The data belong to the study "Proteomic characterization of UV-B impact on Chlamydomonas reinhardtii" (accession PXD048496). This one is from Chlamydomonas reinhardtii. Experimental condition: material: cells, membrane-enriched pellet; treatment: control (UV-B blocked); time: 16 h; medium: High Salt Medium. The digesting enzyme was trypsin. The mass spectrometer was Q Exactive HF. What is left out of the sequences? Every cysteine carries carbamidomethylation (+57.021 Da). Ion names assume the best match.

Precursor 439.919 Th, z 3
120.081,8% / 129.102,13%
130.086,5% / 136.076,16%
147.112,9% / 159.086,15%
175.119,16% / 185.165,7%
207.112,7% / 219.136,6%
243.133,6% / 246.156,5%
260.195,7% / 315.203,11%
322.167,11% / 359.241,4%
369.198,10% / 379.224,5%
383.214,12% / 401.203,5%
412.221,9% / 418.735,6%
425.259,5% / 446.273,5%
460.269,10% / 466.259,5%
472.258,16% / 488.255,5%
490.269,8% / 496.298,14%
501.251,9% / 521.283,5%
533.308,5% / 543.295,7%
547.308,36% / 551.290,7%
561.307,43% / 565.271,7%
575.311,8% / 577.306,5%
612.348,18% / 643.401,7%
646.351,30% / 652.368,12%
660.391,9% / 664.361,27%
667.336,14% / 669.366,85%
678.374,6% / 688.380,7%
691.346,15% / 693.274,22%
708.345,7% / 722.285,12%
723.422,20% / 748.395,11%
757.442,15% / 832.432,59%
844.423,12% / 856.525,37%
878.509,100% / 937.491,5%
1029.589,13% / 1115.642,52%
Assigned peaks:
- 129.10: y(1)-18
- 130.09: y(1)-17
- 147.11: y(1)
- 260.20: y(2)
- 379.22: y(7)(2+)
- 460.27: y(4)
- 472.26: b(4)-18
- 490.27: b(4)
- 533.31: a(5)
- 543.30: b(5)-18
- 547.31: y(5)
- 561.31: b(5)
- 660.39: y(6)
- 757.44: y(7)
Ranked matches:
  KLM[+15.9949]TAPLSAELK	high, 99%
Modifications: oxidation on M3; Chemical formula: C58H104N14O18S; Theoretical neutral mass: 1316.7374 Da; Measured neutral mass: 1316.735 Da